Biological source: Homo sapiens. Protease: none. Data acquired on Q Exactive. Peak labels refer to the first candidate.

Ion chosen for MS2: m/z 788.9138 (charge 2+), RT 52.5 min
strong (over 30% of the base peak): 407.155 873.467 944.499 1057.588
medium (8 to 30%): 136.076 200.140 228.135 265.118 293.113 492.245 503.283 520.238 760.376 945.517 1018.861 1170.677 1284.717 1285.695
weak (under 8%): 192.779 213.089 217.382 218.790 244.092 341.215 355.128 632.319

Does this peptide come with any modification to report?
No modification to report.

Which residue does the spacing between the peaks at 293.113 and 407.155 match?
Observed difference: 114.042. Matching residue: asparagine (N). Residue mass: 114.043.

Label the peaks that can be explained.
[(503.283, "y4"), (632.319, "y5 +E"), (760.376, "y6 +Q"), (873.467, "y7 +L"), (944.499, "y8 +A"), (1057.588, "y9 +I"), (1170.677, "y10 +I"), (1284.717, "y11 +N"), (293.113, "b2 +YE"), (407.155, "b3 +N"), (520.238, "b4 +I"), (945.517, "b8"), (265.118, "a2"), (492.245, "a4"), (200.140, "NI-28 internal"), (228.135, "NI internal"), (244.092, "EN internal"), (136.076, "imm. Y")]

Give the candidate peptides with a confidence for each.
  YENIIALQENELK - secure

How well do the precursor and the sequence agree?
With a calculated m/z of 788.9145, the error comes to -0.9 ppm.

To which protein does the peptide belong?
Nucleobindin-2 (NUCB2, P80303), residues 350 to 362.

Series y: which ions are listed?
y4, y5, y6, y7, y8, y9, y10 and y11.